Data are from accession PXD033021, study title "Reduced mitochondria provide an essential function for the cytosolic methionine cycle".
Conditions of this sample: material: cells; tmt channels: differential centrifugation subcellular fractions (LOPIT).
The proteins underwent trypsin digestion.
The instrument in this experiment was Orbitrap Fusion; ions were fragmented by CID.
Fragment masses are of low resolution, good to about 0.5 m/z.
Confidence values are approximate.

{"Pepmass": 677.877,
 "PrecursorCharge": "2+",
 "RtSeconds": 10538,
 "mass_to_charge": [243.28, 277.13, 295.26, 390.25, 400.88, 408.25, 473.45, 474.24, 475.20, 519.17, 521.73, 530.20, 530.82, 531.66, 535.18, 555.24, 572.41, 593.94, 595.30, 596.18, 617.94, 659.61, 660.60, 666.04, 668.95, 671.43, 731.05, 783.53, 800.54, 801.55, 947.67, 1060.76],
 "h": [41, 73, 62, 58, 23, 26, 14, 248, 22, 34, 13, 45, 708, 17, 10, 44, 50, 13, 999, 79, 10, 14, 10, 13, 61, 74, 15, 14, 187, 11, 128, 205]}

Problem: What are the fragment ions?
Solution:
m/z 295.26: y2 +EF
m/z 408.25: y3 +L
m/z 555.24: y4 +F
m/z 572.41: b4
m/z 671.43: b5 +V
m/z 800.54: b6 +E
m/z 947.67: b7 +F
m/z 1060.76: b8 +L
m/z 277.13: y2-H2O
m/z 390.25: y3-H2O
m/z 668.95: p-H2O++
m/z 801.55: b6 isotope

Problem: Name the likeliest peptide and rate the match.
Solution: {"(tmt)-ATAVVEFLEF": "confident, 99%"}

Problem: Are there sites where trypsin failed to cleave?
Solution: It has none.